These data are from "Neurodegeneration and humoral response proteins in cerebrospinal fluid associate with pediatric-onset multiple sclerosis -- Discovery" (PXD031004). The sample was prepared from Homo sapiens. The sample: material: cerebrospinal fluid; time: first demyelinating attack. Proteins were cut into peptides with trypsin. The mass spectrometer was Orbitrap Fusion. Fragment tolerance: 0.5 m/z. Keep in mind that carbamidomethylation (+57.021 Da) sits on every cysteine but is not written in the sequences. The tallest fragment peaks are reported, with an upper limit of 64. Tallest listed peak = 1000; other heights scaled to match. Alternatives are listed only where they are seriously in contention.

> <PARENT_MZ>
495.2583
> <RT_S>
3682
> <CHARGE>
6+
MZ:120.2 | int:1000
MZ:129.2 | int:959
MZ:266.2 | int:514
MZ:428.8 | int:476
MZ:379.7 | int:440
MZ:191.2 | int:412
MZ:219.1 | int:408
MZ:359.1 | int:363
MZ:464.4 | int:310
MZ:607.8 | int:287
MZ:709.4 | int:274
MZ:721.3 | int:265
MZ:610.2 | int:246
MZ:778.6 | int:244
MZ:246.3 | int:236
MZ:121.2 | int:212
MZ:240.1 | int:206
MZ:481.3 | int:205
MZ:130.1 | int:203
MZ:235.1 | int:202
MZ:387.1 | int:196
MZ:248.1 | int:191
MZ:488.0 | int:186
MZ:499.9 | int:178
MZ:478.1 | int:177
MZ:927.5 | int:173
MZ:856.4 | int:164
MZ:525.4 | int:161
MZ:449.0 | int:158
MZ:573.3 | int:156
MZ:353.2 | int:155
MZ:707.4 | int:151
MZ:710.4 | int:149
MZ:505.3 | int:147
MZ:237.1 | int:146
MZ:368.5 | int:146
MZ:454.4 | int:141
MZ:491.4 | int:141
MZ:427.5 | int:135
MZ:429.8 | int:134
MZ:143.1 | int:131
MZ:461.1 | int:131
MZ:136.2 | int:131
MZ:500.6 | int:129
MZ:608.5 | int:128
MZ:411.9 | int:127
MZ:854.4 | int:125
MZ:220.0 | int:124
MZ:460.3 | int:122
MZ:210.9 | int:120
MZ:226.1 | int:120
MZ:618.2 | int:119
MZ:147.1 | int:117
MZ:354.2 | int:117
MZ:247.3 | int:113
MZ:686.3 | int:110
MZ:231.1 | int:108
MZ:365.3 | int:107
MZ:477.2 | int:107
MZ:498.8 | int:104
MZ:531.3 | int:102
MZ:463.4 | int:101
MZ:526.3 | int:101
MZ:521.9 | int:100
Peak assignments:
- 147.1: y_1 +K
- 246.3: y_2 +V
- 129.2: y_1-H2O
- 709.4: b_7-H2O
- 120.2: imm(F)
- 710.4: b_7-H2O isotope
Peptide matches:
1) INEMAPAQPGPQEVFLQVLNLADDEVK with an M+1 precursor: 25%
2) KPRVRGGAPDPSPGATATPGAPAQPSSPDAR: 20%
More than one sequence is compatible with the scan.